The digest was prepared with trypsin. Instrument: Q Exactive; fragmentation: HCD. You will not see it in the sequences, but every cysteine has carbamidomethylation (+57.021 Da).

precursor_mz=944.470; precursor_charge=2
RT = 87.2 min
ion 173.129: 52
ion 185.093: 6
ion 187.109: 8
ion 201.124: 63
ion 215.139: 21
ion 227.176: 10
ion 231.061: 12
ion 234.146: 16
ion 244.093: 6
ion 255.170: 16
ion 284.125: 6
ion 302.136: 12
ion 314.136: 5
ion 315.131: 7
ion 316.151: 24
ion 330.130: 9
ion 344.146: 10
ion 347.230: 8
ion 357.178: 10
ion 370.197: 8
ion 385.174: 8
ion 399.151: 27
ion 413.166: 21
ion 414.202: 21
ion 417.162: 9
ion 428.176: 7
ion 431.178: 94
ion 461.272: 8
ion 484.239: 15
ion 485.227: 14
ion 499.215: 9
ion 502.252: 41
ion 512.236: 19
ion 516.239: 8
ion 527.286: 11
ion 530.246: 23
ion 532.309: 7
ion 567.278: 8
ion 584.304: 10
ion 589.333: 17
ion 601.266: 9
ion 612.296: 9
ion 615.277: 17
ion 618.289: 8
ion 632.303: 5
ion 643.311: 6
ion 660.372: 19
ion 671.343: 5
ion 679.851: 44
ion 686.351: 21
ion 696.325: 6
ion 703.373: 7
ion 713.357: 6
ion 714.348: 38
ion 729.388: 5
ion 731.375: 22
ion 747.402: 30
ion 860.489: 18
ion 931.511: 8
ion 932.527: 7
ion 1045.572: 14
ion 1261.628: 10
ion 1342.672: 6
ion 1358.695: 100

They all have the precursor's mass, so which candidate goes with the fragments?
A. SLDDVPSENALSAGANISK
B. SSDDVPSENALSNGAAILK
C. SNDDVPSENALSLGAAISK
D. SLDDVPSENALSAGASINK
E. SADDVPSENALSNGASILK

Choice A, SLDDVPSENALSAGANISK. Count the b and y ions that match: 18 for A, 0 for B, 2 for C, 16 for D and 0 for E.

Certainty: 99%
Assignments:
  234.146 y2
  347.230 y3
  461.272 y4
  532.309 y5
  589.333 y6
  660.372 y7
  747.402 y8
  860.489 y9
  931.511 y10
  1045.572 y11
  1261.628 y13
  1358.695 y14
  679.851 y14^2+
  729.388 y15^2+
  201.124 b2
  316.151 b3
  431.178 b4
  530.246 b5
  671.343 y14-NH3^2+
  413.166 b4-H2O
  512.236 b5-H2O
  696.325 b7-H2O
  173.129 a2
  502.252 a5
  185.093 PS internal
  231.061 DD internal
  244.093 EN internal
  314.136 PSE internal
  315.131 ENA internal
  330.130 DDV internal
  344.146 LDD internal
  428.176 PSEN internal
  499.215 PSENA internal
  612.296 PSENAL internal